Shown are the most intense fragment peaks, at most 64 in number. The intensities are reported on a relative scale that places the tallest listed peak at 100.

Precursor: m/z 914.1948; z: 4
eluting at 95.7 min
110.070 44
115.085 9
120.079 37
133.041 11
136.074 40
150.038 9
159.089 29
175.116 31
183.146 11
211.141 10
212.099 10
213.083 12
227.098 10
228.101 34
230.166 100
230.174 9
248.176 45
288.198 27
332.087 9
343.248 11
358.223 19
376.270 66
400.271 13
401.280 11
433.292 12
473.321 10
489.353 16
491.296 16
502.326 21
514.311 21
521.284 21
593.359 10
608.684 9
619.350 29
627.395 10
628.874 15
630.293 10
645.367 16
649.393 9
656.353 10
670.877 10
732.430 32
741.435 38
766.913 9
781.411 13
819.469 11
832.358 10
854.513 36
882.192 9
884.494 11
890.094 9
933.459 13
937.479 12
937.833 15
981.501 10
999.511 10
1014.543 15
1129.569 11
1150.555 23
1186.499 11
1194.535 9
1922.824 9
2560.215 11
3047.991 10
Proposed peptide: (tmt)-AVNINLC(cam)DM(ox)C(cam)VILSADQNNIDDTSLQDK(tmt) [tentative]; alternatively (tmt)-AVNINLC(cam)DM(ox)C(cam)VILSANQNNIDDTSLQDK(tmt) selected as M+1 [tentative]
Another sequence also explains some of the peaks.
Observed mass: 3652.750 Da
Interpreted peaks for the leading candidate: whole tag = 230.166; y1 = 376.270; b5 = 741.435; b6 = 854.513; y4 = 732.430; y3 = 619.350; y8 = 1150.555; b3 = 514.311; y2 = 491.296; b7 = 1014.543; b2 = 400.271; b8 = 1129.569; imm C(cam) = 133.041; y5 = 819.469; b4 = 627.395

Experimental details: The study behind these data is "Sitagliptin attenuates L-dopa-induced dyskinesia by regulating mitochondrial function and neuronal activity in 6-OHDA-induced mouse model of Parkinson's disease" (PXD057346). Organism: Mus musculus. Sample details: run type: fraction series; material: striatum; mixed conditions: vehicle + L-dopa and sitagliptin + L-dopa; fraction: fraction 07. Digestion was done with trypsin. Fragmentation was carried out by HCD, with Orbitrap Exploris 240 as the instrument.